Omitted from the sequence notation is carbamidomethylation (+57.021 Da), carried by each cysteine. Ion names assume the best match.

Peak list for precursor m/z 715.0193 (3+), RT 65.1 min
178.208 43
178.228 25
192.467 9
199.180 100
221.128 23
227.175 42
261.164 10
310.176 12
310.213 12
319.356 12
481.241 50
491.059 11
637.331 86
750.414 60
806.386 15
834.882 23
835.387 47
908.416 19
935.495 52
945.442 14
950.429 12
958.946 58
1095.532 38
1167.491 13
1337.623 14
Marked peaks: 310.18 [y2 +YK], 481.24 [y4 +GN], 637.33 [y6 +GV], 750.41 [y7 +L], 935.50 [y9 +GQ], 1095.53 [y10 +C], 834.88 [y14++], 908.42 [y15++ +F], 958.95 [y16++ +T], 227.18 [b2 +LL], 806.39 [b7], 950.43 [y16-NH3++], 310.21 [b3-H2O], 199.18 [a2], 835.39 [y14++ isotope]
Likeliest peptide: LLTFGCNK(gg)CGQLGVGNYK
Chance of being right: 0.99
Modifications: a diglycine remnant of ubiquitin on K8; Precursor error: +0.5 ppm; Share of listed intensity explained: 78%; Bond coverage: 10 of 17; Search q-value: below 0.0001; Source protein: Serine/threonine-protein kinase Nek9 (NEK9, Q8TD19); Position in protein: 618-635; Observed mass: 2142.036 Da

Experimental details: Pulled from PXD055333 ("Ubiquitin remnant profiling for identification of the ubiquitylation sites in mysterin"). Organism: Homo sapiens. The sample: strain: HEK293T; material: cells; genotype: mysterin RING finger mutant (H4014N) overexpression; extract: K-ε-GG ubiquitin remnant peptide enrichment. The digest was prepared with trypsin. Which instrument and fragmentation? Orbitrap Fusion Lumos and HCD.